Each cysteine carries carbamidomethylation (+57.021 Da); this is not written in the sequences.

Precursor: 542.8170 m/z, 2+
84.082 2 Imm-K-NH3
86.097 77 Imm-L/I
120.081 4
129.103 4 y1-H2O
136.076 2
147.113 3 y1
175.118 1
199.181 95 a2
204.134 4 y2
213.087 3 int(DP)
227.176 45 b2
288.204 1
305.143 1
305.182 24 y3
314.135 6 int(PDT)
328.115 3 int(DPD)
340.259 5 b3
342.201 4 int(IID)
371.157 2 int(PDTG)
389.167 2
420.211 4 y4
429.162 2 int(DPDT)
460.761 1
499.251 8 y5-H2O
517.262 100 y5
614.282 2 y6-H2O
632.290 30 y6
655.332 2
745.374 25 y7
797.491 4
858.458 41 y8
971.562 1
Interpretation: LIIIDPDTGK (confidence 0.99)
Modifications: none | Formula: C49H85N11O16 | Calculated mass: 1083.6176 Da | Error: +1.7 ppm | Share of listed intensity explained: 96% | Backbone bonds with an ion: 8 of 9 | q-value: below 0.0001 | Measured neutral mass: 1083.619 Da | Order taken from the database: none

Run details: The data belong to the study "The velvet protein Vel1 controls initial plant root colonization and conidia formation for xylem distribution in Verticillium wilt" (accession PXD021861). The sample is from Verticillium dahliae JR2. Proteolytic enzyme: trypsin. These spectra were measured on Q Exactive HF. Processing: isotope clusters collapsed and converted to charge 1; other peaks left as measured.